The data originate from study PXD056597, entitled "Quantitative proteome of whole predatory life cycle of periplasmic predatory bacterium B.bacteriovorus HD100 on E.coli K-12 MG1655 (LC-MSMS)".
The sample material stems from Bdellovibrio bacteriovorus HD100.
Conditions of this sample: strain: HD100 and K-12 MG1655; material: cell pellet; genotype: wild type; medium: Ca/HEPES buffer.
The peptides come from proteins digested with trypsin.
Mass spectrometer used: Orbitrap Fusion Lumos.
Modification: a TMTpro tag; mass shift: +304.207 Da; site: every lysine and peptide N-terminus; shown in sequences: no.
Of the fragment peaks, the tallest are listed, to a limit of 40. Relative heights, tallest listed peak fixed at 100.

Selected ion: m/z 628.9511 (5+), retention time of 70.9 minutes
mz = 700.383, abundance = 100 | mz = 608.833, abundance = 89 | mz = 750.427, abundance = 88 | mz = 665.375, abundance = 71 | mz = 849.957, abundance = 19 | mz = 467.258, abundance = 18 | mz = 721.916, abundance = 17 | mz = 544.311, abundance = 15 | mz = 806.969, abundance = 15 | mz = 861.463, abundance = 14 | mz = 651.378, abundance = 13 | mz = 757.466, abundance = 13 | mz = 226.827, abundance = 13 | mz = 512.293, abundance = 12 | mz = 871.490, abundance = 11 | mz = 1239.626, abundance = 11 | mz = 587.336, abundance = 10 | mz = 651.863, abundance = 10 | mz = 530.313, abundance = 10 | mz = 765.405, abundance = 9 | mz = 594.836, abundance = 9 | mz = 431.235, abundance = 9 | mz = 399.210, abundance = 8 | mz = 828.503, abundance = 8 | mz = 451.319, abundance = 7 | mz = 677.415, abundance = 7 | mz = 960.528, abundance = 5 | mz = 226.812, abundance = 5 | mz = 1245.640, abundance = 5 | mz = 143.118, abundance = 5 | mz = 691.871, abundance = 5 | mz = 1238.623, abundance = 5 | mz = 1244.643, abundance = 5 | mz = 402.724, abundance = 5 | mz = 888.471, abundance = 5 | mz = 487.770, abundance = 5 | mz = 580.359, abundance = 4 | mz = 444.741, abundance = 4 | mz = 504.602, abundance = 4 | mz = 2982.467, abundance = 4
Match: GGNIRDGIELLGLEPENKDIHSR
P(correct): 0.99
PTMs: only the fixed ones | Molecular formula: C123[13C]14H228N36[15N]4O43 | Precursor mass error: -1.4 ppm | Share of listed intensity explained: 75% | Backbone bonds with an ion: 13 of 22 | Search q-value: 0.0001 | Taxon: Bdellovibrio bacteriovorus | Neutral mass: 3139.719 Da | Order not fixed by the main ion series: G1-G7, P15-E16, K18-D19, S22-R23
Assignments: [(399.210, "y3"), (512.293, "y4"), (530.313, "y6++"), (587.336, "y7++"), (700.383, "y9++"), (467.258, "y9+++"), (849.957, "y12++"), (487.770, "b7++"), (544.311, "b8++"), (608.833, "b9++"), (665.375, "b10++"), (721.916, "b11++"), (750.427, "b12++"), (806.969, "b13++"), (871.490, "b14++"), (960.528, "b21+++"), (691.871, "y9-NH3++"), (888.471, "int. PENKD")]